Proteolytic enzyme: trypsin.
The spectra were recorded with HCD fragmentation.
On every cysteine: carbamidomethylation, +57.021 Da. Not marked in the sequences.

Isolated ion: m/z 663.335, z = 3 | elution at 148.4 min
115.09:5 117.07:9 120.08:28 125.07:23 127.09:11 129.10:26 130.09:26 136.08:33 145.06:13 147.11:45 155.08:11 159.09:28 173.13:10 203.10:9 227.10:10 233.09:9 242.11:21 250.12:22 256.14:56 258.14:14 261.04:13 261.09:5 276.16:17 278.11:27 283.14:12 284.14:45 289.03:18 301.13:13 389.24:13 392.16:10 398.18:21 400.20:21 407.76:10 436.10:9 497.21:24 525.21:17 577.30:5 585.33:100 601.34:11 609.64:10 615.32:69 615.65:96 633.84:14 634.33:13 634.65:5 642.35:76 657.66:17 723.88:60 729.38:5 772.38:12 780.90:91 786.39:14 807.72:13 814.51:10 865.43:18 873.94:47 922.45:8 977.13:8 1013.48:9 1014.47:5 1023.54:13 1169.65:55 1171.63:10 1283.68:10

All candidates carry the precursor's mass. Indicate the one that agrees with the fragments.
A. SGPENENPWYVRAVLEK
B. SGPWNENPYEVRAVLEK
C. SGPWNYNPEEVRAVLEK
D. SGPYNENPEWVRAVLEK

C, SGPWNYNPEEVRAVLEK.

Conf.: secure, 99%
Peak assignments:
147.11 → y(1)
276.16 → y(2)
389.24 → y(3)
814.51 → y(7)
407.76 → y(7)²⁺
1169.65 → y(10)
585.33 → y(10)²⁺
1283.68 → y(11)
642.35 → y(11)²⁺
723.88 → y(12)²⁺
780.90 → y(13)²⁺
873.94 → y(14)²⁺
615.32 → y(15)³⁺
145.06 → b(2)
242.11 → b(3)
129.10 → y(1)-H2O
130.09 → y(1)-NH3
258.14 → y(2)-H2O
633.84 → y(11)-NH3²⁺
772.38 → y(13)-NH3²⁺
865.43 → y(14)-NH3²⁺
525.21 → b(5)-NH3
117.07 → a(2)
657.66 → precursor-NH3³⁺
127.09 → internal-GP-CO
155.08 → internal-GP
227.10 → internal-PE
250.12 → internal-NY-CO
256.14 → internal-PW-CO
278.11 → internal-NY
284.14 → internal-PW
301.13 → internal-WN
392.16 → internal-NYN
398.18 → internal-PWN
136.08 → imm Y
159.09 → imm W
615.65 → y(15)³⁺ iso1